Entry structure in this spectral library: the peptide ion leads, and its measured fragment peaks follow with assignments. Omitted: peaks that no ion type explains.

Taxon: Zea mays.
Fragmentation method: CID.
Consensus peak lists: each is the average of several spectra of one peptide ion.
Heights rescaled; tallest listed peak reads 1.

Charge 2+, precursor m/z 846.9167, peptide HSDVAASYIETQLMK
[225.098 0.118] "b2";
[278.147 0.298] "y2";
[510.219 0.279] "b5";
[581.261 0.407] "b6";
[620.334 0.180] "y5";
[668.293 0.176] "b7";
[708.342 0.153] "b13 2+";
[813.333 0.117] "b8-H2O";
[831.355 0.235] "b8";
[837.901 0.463] "precursor-H2O 2+";
[838.396 1.000] "precursor-NH3 2+";
[944.441 0.262] "b9";
[1073.479 0.180] "b10";
[1112.555 0.293] "y9";
[1156.507 0.142] "b11-H2O";
[1183.594 0.209] "y10";
[1415.683 0.156] "b13"
ID confidence: 0.99